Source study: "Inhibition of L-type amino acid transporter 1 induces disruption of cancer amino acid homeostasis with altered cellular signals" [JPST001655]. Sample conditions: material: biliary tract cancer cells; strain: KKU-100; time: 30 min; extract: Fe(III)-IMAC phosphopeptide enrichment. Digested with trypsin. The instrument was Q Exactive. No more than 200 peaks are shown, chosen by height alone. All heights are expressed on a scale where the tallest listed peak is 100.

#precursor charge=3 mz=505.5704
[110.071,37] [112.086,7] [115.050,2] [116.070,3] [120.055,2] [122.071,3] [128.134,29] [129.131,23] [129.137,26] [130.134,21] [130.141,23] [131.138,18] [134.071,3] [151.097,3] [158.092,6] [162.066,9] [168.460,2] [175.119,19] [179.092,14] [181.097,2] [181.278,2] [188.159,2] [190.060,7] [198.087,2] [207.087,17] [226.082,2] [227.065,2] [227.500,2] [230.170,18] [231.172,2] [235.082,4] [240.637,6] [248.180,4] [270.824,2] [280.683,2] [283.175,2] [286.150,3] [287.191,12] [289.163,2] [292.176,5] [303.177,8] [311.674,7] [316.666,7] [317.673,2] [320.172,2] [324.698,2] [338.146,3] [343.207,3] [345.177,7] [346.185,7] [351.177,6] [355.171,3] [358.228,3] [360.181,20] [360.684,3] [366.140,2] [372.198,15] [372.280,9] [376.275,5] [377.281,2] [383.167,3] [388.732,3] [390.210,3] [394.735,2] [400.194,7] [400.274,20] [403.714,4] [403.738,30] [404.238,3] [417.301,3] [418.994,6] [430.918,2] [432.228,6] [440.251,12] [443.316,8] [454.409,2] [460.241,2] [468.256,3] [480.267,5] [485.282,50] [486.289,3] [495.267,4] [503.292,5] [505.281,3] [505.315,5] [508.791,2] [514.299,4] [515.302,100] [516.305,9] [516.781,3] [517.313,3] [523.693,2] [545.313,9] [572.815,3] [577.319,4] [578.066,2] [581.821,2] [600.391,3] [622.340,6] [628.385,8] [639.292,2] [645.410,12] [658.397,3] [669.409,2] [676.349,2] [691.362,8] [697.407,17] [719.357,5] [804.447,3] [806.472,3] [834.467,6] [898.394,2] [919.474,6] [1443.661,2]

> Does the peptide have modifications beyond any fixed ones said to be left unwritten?
Yes, it carries a TMT 6/10/11-plex tag on the N-terminus, phosphorylation on S5 and phosphorylation on S8.

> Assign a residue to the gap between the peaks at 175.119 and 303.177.
With a residue mass of 128.059, glutamine (Q) matches the gap of 128.058.

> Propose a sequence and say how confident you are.
1. [+229.1629]-GLDIS[+79.9663]HIS[+79.9663]QR (0.99)

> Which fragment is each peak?
110.071	H immonium
112.086	R-17 immonium
128.134	tag reporter
129.131	tag reporter
129.137	tag reporter
130.134	tag reporter
130.141	tag reporter
131.138	tag reporter
158.092	y1-17
175.119	y1
230.170	tag ion
231.172	tag ion iso1
286.150	y2-17
287.191	b1
303.177	y2
311.674	y5-98^2+
372.198	y3-98
372.280	a2
400.274	b2
485.282	y4-98
486.289	y4-98 iso1
515.302	b3
516.305	b3 iso1
517.313	b3 iso2
600.391	a4
622.340	y5-98
628.385	b4
697.407	b5-98
834.467	b6-98